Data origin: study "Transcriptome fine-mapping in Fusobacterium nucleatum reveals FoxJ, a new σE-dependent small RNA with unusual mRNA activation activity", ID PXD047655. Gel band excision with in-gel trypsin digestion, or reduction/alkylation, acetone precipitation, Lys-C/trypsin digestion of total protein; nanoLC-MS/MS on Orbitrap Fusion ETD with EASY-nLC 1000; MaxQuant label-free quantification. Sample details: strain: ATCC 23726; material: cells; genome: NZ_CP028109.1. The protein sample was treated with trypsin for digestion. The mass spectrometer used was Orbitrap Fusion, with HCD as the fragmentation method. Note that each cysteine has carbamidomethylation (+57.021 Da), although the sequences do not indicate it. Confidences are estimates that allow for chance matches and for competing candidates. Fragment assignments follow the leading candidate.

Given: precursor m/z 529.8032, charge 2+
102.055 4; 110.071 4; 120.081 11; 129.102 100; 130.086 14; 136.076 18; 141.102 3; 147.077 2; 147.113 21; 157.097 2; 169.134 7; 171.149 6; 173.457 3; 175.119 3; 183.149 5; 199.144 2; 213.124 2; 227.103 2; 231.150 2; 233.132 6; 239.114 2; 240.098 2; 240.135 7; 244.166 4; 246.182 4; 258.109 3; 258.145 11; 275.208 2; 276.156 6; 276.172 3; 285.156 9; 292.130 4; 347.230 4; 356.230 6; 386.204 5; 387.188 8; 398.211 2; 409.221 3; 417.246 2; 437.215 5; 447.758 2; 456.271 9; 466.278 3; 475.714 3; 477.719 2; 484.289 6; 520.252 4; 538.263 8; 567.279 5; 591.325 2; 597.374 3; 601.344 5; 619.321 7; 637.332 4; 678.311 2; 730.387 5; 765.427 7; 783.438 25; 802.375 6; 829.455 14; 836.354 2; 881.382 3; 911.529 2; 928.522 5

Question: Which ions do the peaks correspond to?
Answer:
- 147.113: y1
- 246.182: y2
- 347.230: y3
- 484.289: y4
- 597.374: y5
- 783.438: y7
- 911.529: y8
- 456.271: y8++
- 276.172: b2
- 129.102: y1-H2O
- 130.086: y1-NH3
- 466.278: y4-H2O
- 765.427: y7-H2O
- 447.758: y8-NH3++
- 398.211: b7-H2O++
- 437.215: int GEIH
- 102.055: imm. E
- 110.071: imm. H
- 120.081: imm. F

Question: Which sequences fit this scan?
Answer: FKGEIHTVK
Est. probability: 0.99
Next best: none

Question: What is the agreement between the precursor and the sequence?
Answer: Calculated m/z: 529.8033; error: -0.2 ppm.

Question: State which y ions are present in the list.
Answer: y1, y2, y3, y4, y5, y7 and y8.

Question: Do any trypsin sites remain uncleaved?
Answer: 1 left uncut: after K2.

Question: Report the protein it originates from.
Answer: Metallo-beta-lactamase domain protein (HMPREF0397_1094, D5RD09), residues 105 to 113.